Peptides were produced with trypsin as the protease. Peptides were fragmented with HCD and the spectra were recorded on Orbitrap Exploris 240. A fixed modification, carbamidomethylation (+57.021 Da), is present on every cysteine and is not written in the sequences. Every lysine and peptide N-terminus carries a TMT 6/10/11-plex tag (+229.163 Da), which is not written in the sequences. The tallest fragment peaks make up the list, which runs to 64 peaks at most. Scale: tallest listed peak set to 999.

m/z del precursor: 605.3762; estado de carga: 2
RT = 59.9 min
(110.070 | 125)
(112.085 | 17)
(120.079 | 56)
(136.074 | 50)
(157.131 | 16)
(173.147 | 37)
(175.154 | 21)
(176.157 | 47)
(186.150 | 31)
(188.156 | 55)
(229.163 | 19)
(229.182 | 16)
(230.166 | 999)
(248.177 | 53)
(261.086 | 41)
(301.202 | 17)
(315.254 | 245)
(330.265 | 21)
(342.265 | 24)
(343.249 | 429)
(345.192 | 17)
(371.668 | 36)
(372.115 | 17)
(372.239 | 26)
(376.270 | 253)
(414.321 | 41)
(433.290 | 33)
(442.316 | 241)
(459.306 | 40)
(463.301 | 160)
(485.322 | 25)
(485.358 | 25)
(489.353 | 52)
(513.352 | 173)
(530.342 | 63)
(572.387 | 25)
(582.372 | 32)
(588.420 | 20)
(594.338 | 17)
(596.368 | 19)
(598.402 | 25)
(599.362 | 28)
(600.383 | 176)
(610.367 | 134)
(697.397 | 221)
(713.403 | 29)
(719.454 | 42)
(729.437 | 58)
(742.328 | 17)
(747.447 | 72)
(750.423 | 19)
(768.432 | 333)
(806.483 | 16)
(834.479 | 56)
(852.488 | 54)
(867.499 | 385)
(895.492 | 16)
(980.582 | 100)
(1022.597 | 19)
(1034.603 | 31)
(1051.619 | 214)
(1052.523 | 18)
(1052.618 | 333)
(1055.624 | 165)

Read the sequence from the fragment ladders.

With a charge of 2+, the precursor at m/z 605.3762 amounts to 1208.738 Da as a neutral molecule.

y ions: C-terminus first, starting mass water plus a proton (19.018):
y1 376.270: +357.252 = K(+229.16)
y2 463.301: +87.031 = S
y3 610.367: +147.066 = F
y4 697.397: +87.030 = S
y5 768.432: +71.035 = A
y6 867.499: +99.067 = V
Delta (MH+ - last y): 342.25 = L/I with the terminal +229.16

b series, N-terminal residue first, counted from a proton (1.007):
b1 343.249: +342.242 = L/I with the terminal +229.16
b2 442.316: +99.067 = V
b3 513.352: +71.036 = A
b4 600.383: +87.031 = S
b5 747.447: +147.064 = F
b6 834.479: +87.032 = S
From the end of the b ladder to the whole peptide (MH+, less water): 357.26 = K(+229.16)

Sequence matched: IVASFSK (theoretical mass 1208.753 Da). Caveat: nothing in these steps tells L from I.

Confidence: 0.99
Interpreted peaks:
whole tag 230.166
b1 343.249
y6 867.499
y5 768.432
y1 376.270
a1 315.254
b2 442.316
y4 697.397
b4 600.383
b3 513.352
y2 463.301
y3 610.367
b5 747.447
b5-H2O 729.437
F immonium 120.079
b6 834.479
a5 719.454
a2 414.321
b4-H2O 582.372
a3 485.358
a4 572.387
precursor-H2O^2 596.368
y5-H2O 750.423
a6 806.483